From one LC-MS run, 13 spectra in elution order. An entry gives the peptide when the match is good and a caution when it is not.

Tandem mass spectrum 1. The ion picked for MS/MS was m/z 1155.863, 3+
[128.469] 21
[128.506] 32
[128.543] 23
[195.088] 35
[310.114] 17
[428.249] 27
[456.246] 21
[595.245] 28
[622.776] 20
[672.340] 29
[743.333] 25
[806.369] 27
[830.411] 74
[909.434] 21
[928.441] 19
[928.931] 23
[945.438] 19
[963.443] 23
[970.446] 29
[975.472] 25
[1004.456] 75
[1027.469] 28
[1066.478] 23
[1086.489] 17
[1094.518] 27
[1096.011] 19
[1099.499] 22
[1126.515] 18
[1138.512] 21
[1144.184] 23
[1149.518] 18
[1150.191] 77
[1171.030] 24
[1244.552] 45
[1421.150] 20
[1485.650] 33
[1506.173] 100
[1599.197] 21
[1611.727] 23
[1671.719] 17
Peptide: GLVGEP(ox)GP(ox)AGSKGETGNKGEP(ox)GSAGAQGPP(ox)GPSGEEGK
Estimated confidence: 30%
Fragment assignments:
a5+ 428.25
b5+ 456.25
y18++ 806.37
y21++ 963.44
y10+ 970.45
b21-H2O++ 975.47
b22-NH3++ 1004.46
y11+ 1027.47
y24++ 1099.50
y12-NH3+ 1138.51
precursor-NH3+++ 1150.19
y18+ 1611.73

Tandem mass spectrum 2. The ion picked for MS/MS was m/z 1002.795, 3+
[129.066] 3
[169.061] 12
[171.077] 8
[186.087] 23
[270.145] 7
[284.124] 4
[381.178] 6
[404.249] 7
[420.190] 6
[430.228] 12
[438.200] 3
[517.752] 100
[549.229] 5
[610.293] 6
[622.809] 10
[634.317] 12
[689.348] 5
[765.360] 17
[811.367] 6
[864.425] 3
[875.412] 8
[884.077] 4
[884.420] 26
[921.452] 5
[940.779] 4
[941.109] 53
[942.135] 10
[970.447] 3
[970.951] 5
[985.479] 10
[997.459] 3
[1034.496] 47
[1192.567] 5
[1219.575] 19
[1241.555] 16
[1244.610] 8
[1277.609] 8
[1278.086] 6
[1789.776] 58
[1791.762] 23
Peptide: GEPGPP(ox)GP(ox)AGFAGPP(ox)GADGQP(ox)GAKGEP(ox)GDTGVK
Estimated confidence: 25%
Not ruled out: GEP(ox)GPP(ox)GPAGFAGPP(ox)GADGQP(ox)GAKGEP(ox)GDTGVK (5%)
The site of the modification is ambiguous.
Fragment assignments for the first candidate:
b2-H2O+ 169.06
b3+ 284.12
int EPGP 381.18
y4+ 404.25
b5-H2O+ 420.19
b5+ 438.20
y13++ 622.81
y7+ 689.35
y9+ 875.41
y19-H2O++ 884.42
y21++ 970.45
y21++ 13C 970.95
y22-NH3++ 997.46
y27-H2O++ 1219.58
y13+ 1244.61

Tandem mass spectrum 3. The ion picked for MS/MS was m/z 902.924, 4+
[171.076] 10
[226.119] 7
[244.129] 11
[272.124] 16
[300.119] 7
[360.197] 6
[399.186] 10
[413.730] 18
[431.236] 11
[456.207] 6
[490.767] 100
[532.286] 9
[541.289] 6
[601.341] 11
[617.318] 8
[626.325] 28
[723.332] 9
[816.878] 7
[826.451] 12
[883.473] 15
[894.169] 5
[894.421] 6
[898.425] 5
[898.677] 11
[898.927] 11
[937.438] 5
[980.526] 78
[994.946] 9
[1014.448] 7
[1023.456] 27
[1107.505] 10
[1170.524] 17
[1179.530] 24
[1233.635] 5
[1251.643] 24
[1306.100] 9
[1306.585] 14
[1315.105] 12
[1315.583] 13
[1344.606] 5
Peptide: AGDPGLQGPAGAPGEKGEPGDDGPSGSDGPPGPQGLAGQR at M+1
Estimated confidence: 60%
Fragment assignments:
int PQ 226.12
y3+ 360.20
y8++ 413.73
y4+ 431.24
y10++ 490.77
y6+ 601.34
y8+ 826.45
y9+ 883.47
y10+ 980.53

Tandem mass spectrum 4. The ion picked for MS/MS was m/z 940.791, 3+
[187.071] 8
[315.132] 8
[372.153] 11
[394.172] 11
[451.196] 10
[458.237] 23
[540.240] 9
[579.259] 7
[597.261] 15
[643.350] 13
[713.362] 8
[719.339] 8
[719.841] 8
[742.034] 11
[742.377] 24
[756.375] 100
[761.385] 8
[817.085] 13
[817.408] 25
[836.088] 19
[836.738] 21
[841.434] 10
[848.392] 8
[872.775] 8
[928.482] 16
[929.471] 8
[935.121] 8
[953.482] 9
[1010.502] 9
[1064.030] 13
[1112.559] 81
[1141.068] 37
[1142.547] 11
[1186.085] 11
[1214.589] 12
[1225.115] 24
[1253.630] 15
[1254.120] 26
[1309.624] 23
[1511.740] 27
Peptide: GEQGPAGPP(ox)GFQGLP(ox)GPSGTAGEVGKPGER
Estimated confidence: 30%
Fragment assignments:
b2+ 187.07
b3+ 315.13
b4+ 372.15
b5-H2O+ 451.20
y4+ 458.24
b6+ 540.24
b7-H2O+ 579.26
b7+ 597.26
y6+ 643.35
y16++ 756.38
y27+++ 836.09
y18++ 841.43
y9+ 928.48
precursor-NH3+++ 935.12
y22++ 1064.03
y23++ 1112.56
y24++ 1141.07
y26++ 1225.12
y27++ 1253.63
b14+ 1309.62
y16+ 1511.74

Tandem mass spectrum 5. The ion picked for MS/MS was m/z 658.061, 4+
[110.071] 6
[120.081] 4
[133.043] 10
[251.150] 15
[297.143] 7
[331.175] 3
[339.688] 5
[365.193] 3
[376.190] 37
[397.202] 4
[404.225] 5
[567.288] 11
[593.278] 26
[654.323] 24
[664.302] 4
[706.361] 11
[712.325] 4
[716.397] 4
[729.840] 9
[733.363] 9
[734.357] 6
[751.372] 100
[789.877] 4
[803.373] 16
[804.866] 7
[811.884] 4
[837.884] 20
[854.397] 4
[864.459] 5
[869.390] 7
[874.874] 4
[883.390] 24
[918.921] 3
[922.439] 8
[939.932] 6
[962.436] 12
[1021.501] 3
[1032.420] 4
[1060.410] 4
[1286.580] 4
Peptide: LHNNNISEVGQHDFC(cam)LPSYQTR
Estimated confidence: 99%
Bond coverage: 16 of 21
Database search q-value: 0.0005
Cleavage: one end was not made by the enzyme
Residues the ladder does not order: L1-H2, G10-Q11, Q20-R22
Fragment assignments:
H immonium 110.07
F immonium 120.08
C(cam) immonium 133.04
b2+ 251.15
b5++ 297.14
b3+ 365.19
y6++ 376.19
b7++ 397.20
y3+ 404.23
y4+ 567.29
b5+ 593.28
y5+ 654.32
b6+ 706.36
y11++ 712.33
b13++ 729.84
y6-H2O+ 733.36
y6+ 751.37
b14++ 803.37
y13++ 804.87
y14++ 854.40
y7+ 864.46
b15-NH3++ 874.87
b15++ 883.39
y15++ 918.92
b8+ 922.44
b16++ 939.93
y16++ 962.44
b9+ 1021.50
y10+ 1286.58

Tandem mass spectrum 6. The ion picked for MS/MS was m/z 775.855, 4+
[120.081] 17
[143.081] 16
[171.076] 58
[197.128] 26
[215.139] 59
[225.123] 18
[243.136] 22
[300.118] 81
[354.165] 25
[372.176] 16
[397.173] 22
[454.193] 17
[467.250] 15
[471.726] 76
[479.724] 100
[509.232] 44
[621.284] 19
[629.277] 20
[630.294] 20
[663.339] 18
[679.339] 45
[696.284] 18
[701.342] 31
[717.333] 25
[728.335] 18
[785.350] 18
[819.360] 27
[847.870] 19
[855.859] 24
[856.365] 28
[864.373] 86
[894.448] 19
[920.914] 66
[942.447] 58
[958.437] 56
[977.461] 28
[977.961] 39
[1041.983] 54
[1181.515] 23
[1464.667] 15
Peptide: GLP(ox)GPP(ox)GAP(ox)GPQGFQGPPGEP(ox)GEP(ox)GASGP(ox)MGPR
Estimated confidence: 25%
Fragment assignments:
F immonium 120.08
int GEP(ox) 300.12
int PGEP(ox) 397.17
int PGEP(ox)G 454.19
y10++ 479.72
int P(ox)GPP(ox)GA 509.23
y13++ 629.28
y6+ 630.29
b8+ 679.34
y7+ 717.33
y17++ 819.36
y18++ 847.87
y10+ 958.44

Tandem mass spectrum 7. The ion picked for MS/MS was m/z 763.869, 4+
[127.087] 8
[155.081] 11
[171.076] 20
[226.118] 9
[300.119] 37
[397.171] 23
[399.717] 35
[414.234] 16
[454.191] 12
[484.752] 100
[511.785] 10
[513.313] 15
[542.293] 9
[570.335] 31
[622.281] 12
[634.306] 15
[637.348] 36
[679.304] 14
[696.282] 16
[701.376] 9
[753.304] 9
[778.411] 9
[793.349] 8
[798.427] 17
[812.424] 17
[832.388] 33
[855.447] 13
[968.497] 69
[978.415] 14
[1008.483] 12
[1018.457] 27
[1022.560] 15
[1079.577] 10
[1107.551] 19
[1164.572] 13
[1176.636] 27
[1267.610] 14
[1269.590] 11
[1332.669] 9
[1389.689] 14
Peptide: GPQGLQGQQGGVGPAGPP(ox)GEP(ox)GEP(ox)GPMGPIGAR
Estimated confidence: 35%
Fragment assignments:
a2+ 127.09
b2+ 155.08
int P(ox)G 171.08
int PQ 226.12
int P(ox)GE 300.12
int PP(ox)GE 397.17
y8++ 399.72
y10++ 484.75
y5+ 513.31
y6+ 570.34
y13++ 634.31
y7+ 701.38
y8+ 798.43
y17++ 832.39
y9+ 855.45
y10+ 968.50
b11+ 1008.48
b12+ 1107.55
b13+ 1164.57
y13+ 1267.61
b15+ 1332.67
b16+ 1389.69

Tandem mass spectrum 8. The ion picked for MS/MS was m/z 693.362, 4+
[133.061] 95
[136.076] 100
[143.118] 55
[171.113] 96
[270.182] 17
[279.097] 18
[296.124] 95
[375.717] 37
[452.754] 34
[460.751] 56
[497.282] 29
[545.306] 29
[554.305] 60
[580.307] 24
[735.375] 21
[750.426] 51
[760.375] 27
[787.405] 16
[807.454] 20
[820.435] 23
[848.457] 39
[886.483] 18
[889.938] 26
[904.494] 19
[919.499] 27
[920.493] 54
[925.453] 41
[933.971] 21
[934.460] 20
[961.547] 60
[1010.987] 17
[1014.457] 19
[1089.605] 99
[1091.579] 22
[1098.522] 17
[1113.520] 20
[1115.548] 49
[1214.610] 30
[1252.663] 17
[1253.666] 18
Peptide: GHNGLQGLP(ox)GLAGLHGDQGAPGPVGPAGPR
Estimated confidence: 20%
Not ruled out: GHNGLQGLPGLAGLHGDQGAP(ox)GPVGPAGPR (15%)
The site of the modification is ambiguous.
Fragment assignments for the first candidate:
y8++ 375.72
y10++ 452.75
y5+ 497.28
y6+ 554.31
y16++ 735.38
y8+ 750.43
b8-NH3+ 760.38
y9+ 807.45
b19-NH3++ 889.94
y10+ 904.49
b20-NH3++ 925.45
b20++ 933.97
b22++ 1010.99

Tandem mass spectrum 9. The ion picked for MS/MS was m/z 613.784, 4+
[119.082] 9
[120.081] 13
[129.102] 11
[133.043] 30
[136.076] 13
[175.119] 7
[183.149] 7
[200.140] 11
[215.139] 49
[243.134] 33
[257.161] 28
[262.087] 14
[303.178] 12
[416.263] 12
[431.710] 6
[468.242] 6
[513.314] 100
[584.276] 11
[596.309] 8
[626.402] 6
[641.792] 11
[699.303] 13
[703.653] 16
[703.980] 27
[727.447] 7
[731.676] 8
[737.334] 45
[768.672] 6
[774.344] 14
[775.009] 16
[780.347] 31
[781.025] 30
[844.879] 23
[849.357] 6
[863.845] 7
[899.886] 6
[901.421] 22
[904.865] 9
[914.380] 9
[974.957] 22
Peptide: LETC(cam)FLKYDDEEC(cam)TLPIAGR, carrying a sodium ion in place of a proton (+21.982 Da) at an undetermined site
Estimated confidence: 90%
Fragment assignments:
F immonium 120.08
C(cam) immonium 133.04
Y immonium 136.08
y1+ 175.12
a2+ 215.14
b2+ 243.13
y5++ 257.16
int TC(cam) 262.09
y3+ 303.18
y4+ 416.26
y5+ 513.31
y10++ 584.28
y6+ 626.40
y11++ 641.79
y12++ 699.30
y17+++ 703.65
y7+ 727.45
y18+++ 737.33
y19+++ 780.35
y14++ 844.88
y15++ 901.42
b14-H2O++ 904.87
y16++ 974.96

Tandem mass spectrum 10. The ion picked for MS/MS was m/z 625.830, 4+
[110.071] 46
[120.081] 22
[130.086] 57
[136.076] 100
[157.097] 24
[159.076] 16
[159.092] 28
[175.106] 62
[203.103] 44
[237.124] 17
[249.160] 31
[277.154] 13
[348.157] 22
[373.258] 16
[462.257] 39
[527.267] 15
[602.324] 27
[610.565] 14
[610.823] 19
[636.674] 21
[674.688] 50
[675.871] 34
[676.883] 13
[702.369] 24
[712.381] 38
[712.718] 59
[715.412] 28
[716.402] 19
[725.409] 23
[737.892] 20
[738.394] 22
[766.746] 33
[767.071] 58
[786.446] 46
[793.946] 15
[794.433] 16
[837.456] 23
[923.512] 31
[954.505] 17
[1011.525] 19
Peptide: TTYLNSFSHVGTGIVHAINN(deam)VVR
Estimated confidence: 75%
Not ruled out: TTYLNSFSHVGTGIVHAIN(deam)NVVR (20%)
The site of the modification is ambiguous.
Fragment assignments for the first candidate:
H immonium 110.07
F immonium 120.08
Y immonium 136.08
int VG 157.10
int GT 159.08
a2+ 175.11
b2+ 203.10
int YL-CO 249.16
int YL 277.15
b3-H2O+ 348.16
y3+ 373.26
y8++ 462.26
y5+ 602.32
y18+++ 636.67
y19+++ 674.69
y13++ 675.87
y20+++ 712.38
y20+++ 13C 712.72
y6+ 715.41
y14-H2O++ 716.40
y14++ 725.41
y21+++ 766.75
y7+ 786.45
y15++ 793.95
y16++ 837.46
y8+ 923.51
y18++ 954.51
y19++ 1011.53

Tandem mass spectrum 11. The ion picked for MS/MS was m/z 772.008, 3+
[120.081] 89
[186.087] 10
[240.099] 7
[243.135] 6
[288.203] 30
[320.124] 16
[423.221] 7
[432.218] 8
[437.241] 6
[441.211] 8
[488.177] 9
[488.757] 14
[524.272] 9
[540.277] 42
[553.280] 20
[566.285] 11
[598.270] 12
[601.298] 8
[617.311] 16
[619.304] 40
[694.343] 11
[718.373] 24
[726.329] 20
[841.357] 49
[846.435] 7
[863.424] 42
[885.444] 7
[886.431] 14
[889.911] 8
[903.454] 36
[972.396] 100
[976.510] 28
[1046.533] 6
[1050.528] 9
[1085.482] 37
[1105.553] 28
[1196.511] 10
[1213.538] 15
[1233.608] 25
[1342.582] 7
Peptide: not identified

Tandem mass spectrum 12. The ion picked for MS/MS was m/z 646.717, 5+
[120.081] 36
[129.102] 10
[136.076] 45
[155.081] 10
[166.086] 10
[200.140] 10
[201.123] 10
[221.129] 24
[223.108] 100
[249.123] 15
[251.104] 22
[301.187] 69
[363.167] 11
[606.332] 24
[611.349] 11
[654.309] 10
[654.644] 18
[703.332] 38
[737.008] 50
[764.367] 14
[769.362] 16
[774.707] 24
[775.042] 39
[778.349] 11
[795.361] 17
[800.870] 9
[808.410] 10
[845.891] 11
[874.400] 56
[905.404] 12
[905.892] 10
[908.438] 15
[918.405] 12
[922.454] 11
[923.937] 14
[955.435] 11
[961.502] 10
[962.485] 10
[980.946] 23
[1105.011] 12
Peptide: SYYGPLNLLTFNVGYHNEHHDFPNVPGK
Estimated confidence: 90%
Bond coverage: 12 of 27
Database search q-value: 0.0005
Cleavage: one end was not made by the enzyme
Residues the ladder does not order: S1-Y2, Y3-N7, H16-F22, P23-V25, P26-K28
Fragment assignments:
F immonium 120.08
y1-H2O+ 129.10
Y immonium 136.08
int GP 155.08
int TF-CO 221.13
a2+ 223.11
int TF 249.12
b2+ 251.10
y3+ 301.19
int TFN 363.17
y6+ 611.35
y17+++ 654.31
y17+++ 13C 654.64
y18+++ 703.33
y19+++ 737.01
y13++ 764.37
y20+++ 774.71
y20+++ 13C 775.04
b7-NH3+ 778.35
b7+ 795.36
y14++ 845.89
y15++ 874.40
b8+ 908.44
y16++ 923.94
y17++ 980.95
y19++ 1105.01

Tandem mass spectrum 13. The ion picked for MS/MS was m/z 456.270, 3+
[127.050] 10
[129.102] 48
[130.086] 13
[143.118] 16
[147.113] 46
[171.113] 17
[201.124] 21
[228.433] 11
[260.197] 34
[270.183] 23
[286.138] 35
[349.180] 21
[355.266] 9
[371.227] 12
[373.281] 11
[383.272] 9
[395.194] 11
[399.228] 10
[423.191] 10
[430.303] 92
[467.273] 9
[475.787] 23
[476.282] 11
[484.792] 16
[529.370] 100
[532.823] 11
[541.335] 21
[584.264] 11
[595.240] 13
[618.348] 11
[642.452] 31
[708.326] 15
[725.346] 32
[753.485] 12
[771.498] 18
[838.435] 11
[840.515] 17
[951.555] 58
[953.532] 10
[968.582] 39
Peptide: IGDLQS(-h2o)EIVGLLK
Estimated confidence: 85%
Not ruled out: IGDLQSE(-h2o)IVGLLK (5%)
The site of the modification is ambiguous.
Bond coverage: 11 of 12
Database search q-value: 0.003
Residues the ladder does not order: I1-G2
Fragment assignments for the first candidate:
y1-H2O+ 129.10
y1-NH3+ 130.09
a2+ 143.12
y1+ 147.11
b2+ 171.11
y2+ 260.20
int IVG 270.18
b3+ 286.14
a4+ 371.23
y3+ 373.28
b4+ 399.23
y4+ 430.30
y9-H2O++ 475.79
y9-NH3++ 476.28
y9++ 484.79
y5+ 529.37
y10-NH3++ 532.82
y10++ 541.34
y12-H2O++ 618.35
y6+ 642.45
b7-NH3+ 708.33
b7+ 725.35
y7-H2O+ 753.49
y7+ 771.50
b8+ 838.44
y8+ 840.52
y9-NH3+ 951.56
y9+ 968.58

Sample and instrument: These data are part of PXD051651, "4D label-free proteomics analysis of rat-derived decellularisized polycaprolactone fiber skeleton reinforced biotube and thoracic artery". The sample was prepared from Rattus norvegicus. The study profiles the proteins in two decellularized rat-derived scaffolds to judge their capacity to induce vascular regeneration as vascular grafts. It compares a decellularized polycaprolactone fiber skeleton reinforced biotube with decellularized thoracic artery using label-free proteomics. Decellularized scaffolds trypsin-digested; peptides separated on EASY-nLC 1000 nano-UHPLC, NSI ionization, analysed label-free (4D) on Orbitrap Exploris 480. The sample: material: decellularized polycaprolactone fiber reinforced biotube. Digestion of the proteins employed trypsin. Fragment ions were generated by HCD.